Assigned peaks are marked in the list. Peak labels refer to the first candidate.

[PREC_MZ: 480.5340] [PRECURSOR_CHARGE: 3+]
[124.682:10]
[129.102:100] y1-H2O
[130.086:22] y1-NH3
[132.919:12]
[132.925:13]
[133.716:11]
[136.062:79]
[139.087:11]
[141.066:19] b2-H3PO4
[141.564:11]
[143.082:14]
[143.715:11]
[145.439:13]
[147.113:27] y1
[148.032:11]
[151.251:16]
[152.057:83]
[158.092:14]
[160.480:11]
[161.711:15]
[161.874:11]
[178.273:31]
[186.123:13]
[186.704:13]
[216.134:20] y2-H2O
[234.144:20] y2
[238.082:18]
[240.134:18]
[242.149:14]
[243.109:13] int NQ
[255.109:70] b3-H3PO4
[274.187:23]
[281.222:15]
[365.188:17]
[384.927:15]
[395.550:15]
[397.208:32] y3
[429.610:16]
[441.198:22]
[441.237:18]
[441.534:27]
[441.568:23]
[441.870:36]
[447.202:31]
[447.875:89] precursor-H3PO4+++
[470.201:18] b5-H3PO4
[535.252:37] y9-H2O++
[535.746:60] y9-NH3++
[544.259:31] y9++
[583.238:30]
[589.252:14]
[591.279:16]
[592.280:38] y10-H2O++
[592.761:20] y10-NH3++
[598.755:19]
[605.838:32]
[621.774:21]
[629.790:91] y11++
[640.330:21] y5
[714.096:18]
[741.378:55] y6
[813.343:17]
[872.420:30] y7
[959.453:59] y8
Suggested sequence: T[Phospho]GNQSMTDKYSK
Conf.: confident, 98%
PTMs: phosphorylation on T1
Formula: C55H91N16O25PS
Precursor mass error: +0.1 ppm
Bond coverage: 9 of 11
Stretches of unproven order: G2-N3, D8-K9

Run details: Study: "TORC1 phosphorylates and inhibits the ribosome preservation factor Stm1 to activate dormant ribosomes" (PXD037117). The study covers Saccharomyces cerevisiae and Homo sapiens. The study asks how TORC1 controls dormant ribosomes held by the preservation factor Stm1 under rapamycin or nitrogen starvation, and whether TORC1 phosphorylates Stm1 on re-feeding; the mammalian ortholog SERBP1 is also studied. Conditions of this sample: extract: phosphopeptides (Fe(III)-IMAC enrichment). Acquisition instrument: Orbitrap Fusion Lumos.